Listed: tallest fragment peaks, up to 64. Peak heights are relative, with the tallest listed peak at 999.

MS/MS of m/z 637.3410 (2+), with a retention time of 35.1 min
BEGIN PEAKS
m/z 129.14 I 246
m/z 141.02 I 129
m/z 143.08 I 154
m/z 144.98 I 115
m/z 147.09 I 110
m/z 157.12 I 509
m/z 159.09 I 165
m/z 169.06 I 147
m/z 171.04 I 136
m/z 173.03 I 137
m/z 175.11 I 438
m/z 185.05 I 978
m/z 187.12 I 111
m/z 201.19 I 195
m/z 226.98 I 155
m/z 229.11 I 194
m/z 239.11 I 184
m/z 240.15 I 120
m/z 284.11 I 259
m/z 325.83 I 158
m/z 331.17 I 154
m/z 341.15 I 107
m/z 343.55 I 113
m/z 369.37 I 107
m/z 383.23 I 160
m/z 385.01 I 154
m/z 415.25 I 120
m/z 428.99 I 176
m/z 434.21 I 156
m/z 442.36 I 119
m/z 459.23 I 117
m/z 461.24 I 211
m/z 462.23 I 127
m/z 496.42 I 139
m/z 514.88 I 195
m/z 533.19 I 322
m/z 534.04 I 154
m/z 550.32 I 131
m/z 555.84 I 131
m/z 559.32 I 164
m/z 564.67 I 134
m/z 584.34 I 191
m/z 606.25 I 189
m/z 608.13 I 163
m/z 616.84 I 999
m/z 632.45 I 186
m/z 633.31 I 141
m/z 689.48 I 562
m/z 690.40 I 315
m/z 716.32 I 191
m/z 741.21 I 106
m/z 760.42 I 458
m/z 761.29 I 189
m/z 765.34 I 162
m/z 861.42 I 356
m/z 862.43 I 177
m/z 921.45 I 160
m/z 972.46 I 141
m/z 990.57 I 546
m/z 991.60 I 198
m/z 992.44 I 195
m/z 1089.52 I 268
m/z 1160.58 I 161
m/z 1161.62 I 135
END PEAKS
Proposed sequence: IAVETAGVAATDR
How sure: 99%
Chemical formula: C53H92N16O20; Calculated mass: 1272.6674 Da; Cleavages seen: 9 of 12; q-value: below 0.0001; Organism: Mycolicibacterium smegmatis; Residues the ladder does not order: A9-D12
Ion assignments:
175.11  y1
533.19  y5
632.45  y6
689.48  y7
760.42  y8
861.42  y9
990.57  y10
1089.52  y11
1160.58  y12
185.05  b2
284.11  b3
741.21  b8
972.46  y10-18
157.12  a2
534.04  y5 13C
690.40  y7 13C
761.29  y8 13C
862.43  y9 13C
991.60  y10 13C
1161.62  y12 13C

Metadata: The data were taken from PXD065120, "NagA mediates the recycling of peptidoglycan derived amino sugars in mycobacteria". The biological material was derived from Mycolicibacterium smegmatis. Sample details: material: whole cells; medium: Middlebrook 7H9; time: mid-exponential phase (OD600 0.8); genotype: wild type. Digestion: trypsin. The instrument was Orbitrap Fusion. Expect fragment mass errors of up to 0.5 m/z.